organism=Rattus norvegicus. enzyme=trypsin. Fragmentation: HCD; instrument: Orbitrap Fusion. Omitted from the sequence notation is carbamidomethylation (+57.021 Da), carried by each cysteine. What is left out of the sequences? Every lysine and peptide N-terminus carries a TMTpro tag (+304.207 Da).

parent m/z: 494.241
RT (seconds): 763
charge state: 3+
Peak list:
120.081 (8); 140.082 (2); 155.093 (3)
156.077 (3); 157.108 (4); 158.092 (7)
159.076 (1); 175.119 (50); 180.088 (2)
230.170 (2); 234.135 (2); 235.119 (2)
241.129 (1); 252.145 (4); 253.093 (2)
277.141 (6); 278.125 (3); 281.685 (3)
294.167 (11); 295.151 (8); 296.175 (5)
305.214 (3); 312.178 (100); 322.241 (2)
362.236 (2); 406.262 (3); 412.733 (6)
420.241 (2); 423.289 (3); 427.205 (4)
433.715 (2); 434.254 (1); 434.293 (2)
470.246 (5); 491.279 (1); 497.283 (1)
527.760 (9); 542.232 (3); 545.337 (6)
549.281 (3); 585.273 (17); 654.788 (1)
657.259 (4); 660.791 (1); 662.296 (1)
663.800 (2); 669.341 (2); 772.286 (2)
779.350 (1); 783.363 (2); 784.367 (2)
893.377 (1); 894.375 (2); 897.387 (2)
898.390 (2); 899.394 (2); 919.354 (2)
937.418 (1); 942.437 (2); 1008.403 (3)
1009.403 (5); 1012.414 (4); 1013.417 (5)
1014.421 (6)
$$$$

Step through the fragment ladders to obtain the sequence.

The neutral mass of the precursor (m/z 494.241, 3+) is 1479.701 Da.

y series | from C-terminus | start H2O + H+ (19.018):
y1 175.119: +156.101 = R
y2 312.178: +137.059 = H
y3 427.205: +115.027 = D
y4 542.232: +115.027 = D
y5 657.259: +115.027 = D
y6 772.286: +115.027 = D
y7 919.354: +147.068 = F
What remains between the final y ion and the whole peptide (MH+)? 561.35 = perhaps R + T, after taking off the terminal +304.21 (order unknown)

What the steps support is [gap 561.35]FDDDDHR; they leave the rest open.

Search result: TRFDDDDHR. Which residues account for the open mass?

The gap of 561.35 is [TMTpro]-TR, calculated 561.356.
Calculated mass 1479.703 Da; observed 1479.701 Da.

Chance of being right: 99%
Interpreted peaks:
120.081	Imm-F
157.108	y1-H2O
158.092	y1-NH3
175.119	y1
253.093	DH internal
281.685	b2²⁺
294.167	y2-H2O
295.151	y2-NH3
305.214	intact tag
312.178	y2
406.262	b1
412.733	b4²⁺
427.205	y3
470.246	b5²⁺
527.760	b6²⁺
542.232	y4
545.337	b2-NH3
585.273	b7²⁺
657.259	y5
772.286	y6
919.354	y7